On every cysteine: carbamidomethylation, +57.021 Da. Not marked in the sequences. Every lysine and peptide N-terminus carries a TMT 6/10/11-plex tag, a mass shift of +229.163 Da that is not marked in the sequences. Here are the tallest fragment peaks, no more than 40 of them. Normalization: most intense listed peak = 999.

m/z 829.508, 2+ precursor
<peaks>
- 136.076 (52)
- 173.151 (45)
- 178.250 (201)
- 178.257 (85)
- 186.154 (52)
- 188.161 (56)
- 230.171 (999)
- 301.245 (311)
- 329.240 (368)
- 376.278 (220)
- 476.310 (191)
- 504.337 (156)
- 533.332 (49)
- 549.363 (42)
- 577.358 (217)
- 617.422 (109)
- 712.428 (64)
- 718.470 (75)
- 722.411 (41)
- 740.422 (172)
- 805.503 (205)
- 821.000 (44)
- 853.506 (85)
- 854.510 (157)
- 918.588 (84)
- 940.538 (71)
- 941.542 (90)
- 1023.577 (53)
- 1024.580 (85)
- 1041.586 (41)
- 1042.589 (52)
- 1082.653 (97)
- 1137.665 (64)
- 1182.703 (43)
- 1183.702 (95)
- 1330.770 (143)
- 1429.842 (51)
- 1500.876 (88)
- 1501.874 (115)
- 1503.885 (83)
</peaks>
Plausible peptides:
  VFTYLSTLQK (0.99)
Modifications: only the fixed ones
Calculated monoisotopic mass: 1656.9856 Da
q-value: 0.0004
Protein match: Methyl-accepting chemotaxis sensory transducer with Cache sensor (Dhaf_3311, B8G2H9)
Location: 116-125
Protein's organism: Desulfitobacterium hafniense
Observed mass: 1657.001 Da
Marked peaks: imm(Y) (136.076) | tag ion (230.171) | a1 (301.245) | b1 (329.240) | y1 (376.278) | b2 (476.310) | y2 (504.337) | a3 (549.363) | b3 (577.358) | y3 (617.422) | a4 (712.428) | y4 (718.470) | b4-H2O (722.411) | b4 (740.422) | y5 (805.503) | b5 (853.506) | y6 (918.588) | b6 (940.538) | b7-H2O (1023.577) | b7 (1041.586) | b7+i (1042.589) | y8 (1182.703)

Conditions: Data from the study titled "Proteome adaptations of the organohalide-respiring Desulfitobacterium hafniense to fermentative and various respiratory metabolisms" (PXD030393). Taxon: Desulfitobacterium hafniense DCB-2. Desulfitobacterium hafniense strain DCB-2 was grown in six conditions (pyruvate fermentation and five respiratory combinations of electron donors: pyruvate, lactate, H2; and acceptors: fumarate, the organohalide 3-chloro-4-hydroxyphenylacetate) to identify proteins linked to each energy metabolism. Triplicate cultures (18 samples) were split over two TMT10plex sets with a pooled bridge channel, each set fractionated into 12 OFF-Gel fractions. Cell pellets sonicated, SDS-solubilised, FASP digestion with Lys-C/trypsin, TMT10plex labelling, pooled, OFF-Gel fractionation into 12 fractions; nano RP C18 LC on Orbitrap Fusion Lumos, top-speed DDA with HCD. Sample details: strain: DCB-2; material: cells; extract: OFF-Gel peptide fraction; fraction: 12. Enzyme: trypsin. Fragmentation by HCD; spectra measured on Orbitrap Fusion Lumos.